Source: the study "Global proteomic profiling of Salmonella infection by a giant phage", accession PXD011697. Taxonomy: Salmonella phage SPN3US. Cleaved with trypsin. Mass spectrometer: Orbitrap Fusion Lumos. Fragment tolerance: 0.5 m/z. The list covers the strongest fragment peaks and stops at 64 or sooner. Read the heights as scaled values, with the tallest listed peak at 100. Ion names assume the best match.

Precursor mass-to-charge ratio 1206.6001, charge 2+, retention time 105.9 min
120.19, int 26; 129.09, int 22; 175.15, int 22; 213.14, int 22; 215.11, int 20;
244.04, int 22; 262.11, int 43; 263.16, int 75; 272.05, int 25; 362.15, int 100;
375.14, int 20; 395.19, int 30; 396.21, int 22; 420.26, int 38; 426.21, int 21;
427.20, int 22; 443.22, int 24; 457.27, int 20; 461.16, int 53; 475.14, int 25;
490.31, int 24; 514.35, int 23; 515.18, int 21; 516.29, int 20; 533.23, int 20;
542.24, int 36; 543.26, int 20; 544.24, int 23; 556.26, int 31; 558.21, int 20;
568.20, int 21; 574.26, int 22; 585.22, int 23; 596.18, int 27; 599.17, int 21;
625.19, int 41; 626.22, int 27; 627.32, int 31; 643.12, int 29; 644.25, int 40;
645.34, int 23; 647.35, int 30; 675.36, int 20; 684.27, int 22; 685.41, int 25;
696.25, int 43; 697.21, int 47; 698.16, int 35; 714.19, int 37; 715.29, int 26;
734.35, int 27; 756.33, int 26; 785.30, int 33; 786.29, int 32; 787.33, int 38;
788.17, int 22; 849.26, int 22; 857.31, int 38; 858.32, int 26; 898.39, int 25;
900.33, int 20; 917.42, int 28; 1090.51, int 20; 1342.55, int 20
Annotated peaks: F immonium = 120.19, y1-H2O = 129.09, y2-H2O = 244.04, y2 = 262.11, b2 = 263.16, b3 = 362.15, y4 = 420.26, b4-H2O = 443.22, b4 = 461.16, y5 = 533.23, b5-H2O = 556.26, b5 = 574.26, y6 = 647.35, b6 = 675.36, y7 = 734.35, y8 = 849.26, b9 = 917.42, y10 = 1090.51
Potential peptides: {"DFVVLTGNAYLEQLDSNITGDK": "99%"}
Modified residues: none
Mass error: +0.0 ppm
Matched intensity: 34%
Bonds covered: 13 of 21
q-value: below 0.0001
Measured neutral mass: 2411.186 Da
Order not shown by the fragments: D1-F2, G7-A9, Y10-E12, Q13-L14, T19-G20, D21-K22